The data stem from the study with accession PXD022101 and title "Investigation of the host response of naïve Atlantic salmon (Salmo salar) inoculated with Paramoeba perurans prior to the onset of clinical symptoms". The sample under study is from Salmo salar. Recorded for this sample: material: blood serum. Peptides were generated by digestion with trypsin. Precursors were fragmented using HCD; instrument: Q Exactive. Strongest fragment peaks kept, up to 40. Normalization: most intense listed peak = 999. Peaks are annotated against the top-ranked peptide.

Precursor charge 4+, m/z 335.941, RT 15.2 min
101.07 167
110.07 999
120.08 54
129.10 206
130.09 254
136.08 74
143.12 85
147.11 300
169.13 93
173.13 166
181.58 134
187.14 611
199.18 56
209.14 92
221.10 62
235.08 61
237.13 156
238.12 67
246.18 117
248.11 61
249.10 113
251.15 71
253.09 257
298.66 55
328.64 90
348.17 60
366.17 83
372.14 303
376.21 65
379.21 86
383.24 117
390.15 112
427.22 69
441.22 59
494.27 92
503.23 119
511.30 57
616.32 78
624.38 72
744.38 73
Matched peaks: 147.11 [y1], 246.18 [y2], 383.24 [y3], 511.30 [y4], 624.38 [y5], 376.21 [y9^3], 129.10 [y1-H2O], 130.09 [y1-NH3], 494.27 [y4-NH3], 187.14 [a2], 209.14 [int HV-CO], 237.13 [int HV], 251.15 [int LH], 253.09 [int HD], 366.17 [int LHD], 379.21 [int LQH], 390.15 [int HDH], 503.23 [int LHDH], 101.07 [immonium Q], 110.07 [immonium H]
Proposed peptide: TLHDHLLQHVK - 99%
Elemental formula: C60H97N19O16; Monoisotopic mass: 1339.7361 Da; Intensity explained: 69%; Observed mass: 1339.735 Da